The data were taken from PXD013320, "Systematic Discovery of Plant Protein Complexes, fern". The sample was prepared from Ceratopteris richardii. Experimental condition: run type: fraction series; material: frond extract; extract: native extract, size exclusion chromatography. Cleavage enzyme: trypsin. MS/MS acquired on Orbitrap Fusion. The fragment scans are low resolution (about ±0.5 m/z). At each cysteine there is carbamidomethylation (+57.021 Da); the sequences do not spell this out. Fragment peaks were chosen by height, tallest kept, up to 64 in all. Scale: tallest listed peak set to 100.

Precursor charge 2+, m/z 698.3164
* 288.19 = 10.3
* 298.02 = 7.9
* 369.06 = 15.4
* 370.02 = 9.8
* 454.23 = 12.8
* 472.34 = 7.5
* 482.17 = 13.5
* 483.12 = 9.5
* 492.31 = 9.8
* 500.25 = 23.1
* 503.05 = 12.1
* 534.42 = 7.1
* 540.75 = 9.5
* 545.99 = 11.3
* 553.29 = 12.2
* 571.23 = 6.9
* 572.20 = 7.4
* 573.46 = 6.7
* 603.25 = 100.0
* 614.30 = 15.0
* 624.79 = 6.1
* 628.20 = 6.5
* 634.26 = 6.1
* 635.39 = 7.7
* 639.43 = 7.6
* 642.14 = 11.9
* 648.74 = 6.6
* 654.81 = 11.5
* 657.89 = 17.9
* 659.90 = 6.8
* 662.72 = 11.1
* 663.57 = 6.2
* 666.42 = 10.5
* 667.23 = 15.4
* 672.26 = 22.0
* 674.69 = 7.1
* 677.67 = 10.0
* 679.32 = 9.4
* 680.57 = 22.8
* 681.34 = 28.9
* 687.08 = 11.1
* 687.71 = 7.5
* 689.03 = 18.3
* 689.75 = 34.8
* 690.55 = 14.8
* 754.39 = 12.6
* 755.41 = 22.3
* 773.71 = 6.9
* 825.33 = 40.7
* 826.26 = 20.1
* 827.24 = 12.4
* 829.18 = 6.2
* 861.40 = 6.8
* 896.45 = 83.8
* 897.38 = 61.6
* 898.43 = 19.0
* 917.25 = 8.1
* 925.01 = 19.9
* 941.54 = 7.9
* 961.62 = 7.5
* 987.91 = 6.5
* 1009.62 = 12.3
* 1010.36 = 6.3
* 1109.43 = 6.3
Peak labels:
- 492.31: y4
- 639.43: y5 +M[Oxidation]
- 754.39: y6 +D
- 825.33: y7 +A
- 896.45: y8 +A
- 1009.62: y9 +I
- 540.75: y10++ +A
- 500.25: b5
- 571.23: b6 +A
- 624.79: y12-H2O++
- 298.02: b3-H2O
- 482.17: b5-H2O
- 553.29: b6-H2O
- 472.34: a5
- 288.19: a3 or y2
- 689.75: precursor-H2O++
- 826.26: y7 M+1
- 897.38: y8 M+1
Proposed peptides: {"EGEAIAADM[Oxidation]GM[Oxidation]LR": 0.99}
Mods: oxidation on M9 and oxidation on M11
Chemical formula: C55H94N16O22S2
Calculated mass: 1394.6170 Da
Bonds covered: 7 of 12
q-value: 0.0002
Protein match: DJ-1/PfpI domain-containing protein (KP509_32G061100, A0A8T2QU27)
Position in protein: 53-65
Observed mass: 1394.618 Da
Order not fixed by the main ion series: E1-E3, G10-R13